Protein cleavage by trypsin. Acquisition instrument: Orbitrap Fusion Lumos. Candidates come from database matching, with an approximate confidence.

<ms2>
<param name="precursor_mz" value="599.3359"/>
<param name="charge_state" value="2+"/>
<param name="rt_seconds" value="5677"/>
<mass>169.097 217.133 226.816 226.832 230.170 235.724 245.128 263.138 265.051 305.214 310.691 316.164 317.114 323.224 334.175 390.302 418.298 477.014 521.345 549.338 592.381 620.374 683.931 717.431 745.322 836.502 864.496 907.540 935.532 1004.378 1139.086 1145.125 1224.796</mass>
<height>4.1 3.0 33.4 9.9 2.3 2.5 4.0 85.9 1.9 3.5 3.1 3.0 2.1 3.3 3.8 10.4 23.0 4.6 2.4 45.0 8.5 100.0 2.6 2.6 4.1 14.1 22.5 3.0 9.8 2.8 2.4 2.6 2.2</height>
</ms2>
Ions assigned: 620.37 (b3); 263.14 (y2); 549.34 (b2); 418.30 (b1); 864.50 (b5); 836.50 (a5); 390.30 (a1); 935.53 (b6); 592.38 (a3); 169.10 (AP internal); 245.13 (y2-18); 334.18 (y3); 305.21 (cleaved tag); 907.54 (a6); 316.16 (y3-18); 717.43 (b4); 521.35 (a2)
Peptide call: (tmtpro)-LMAPFAPF 99%
PTMs: a TMTpro tag on the N-terminus
Precursor mass error: -1.3 ppm
Backbone bonds with an ion: 6 of 7
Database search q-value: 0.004
Observed mass: 1196.657 Da
Order not shown by the fragments: P7-F8